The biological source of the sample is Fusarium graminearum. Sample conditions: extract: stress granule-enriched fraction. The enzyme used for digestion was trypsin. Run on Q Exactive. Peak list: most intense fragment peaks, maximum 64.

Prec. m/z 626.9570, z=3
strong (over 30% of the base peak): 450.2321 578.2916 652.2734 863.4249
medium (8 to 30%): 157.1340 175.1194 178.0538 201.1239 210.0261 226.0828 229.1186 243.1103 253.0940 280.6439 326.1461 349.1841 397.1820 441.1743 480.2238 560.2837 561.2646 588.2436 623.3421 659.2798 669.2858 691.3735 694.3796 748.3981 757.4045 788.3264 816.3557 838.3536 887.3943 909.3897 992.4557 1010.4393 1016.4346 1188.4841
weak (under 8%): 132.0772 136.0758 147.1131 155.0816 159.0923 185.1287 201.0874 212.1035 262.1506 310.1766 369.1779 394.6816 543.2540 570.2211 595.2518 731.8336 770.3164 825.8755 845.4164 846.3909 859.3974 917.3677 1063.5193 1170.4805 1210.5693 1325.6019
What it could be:
1. VESTHDFAEN[Deamidated]GIQTSSR | 0.90
Molecular formula: C77H119N23O32; Error: +5.3 ppm; Matched intensity: 60%; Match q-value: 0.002; Taxon: Gibberella zeae; Precursor neutral mass: 1877.849 Da
Peak assignments:
175.1194,y(1)+
262.1506,y(2)+
349.1841,y(3)+
450.2321,y(4)+
578.2916,y(5)+
691.3735,y(6)+
748.3981,y(7)+
863.4249,y(8)+
1210.5693,y(11)+
1325.6019,y(12)+
731.8336,y(13)++
825.8755,y(15)++
229.1186,b(2)+
669.2858,b(6)+
816.3557,b(7)+
887.3943,b(8)+
1016.4346,b(9)+
1188.4841,b(11)+
560.2837,y(5)-H2O+
561.2646,y(5)-NH3+
280.6439,y(5)-H2O++
845.4164,y(8)-H2O+
846.3909,y(8)-NH3+
1170.4805,b(11)-H2O+
201.1239,a(2)+
859.3974,a(8)+
201.0874,internal AE
253.0940,internal HD
326.1461,internal STH
441.1743,internal STHD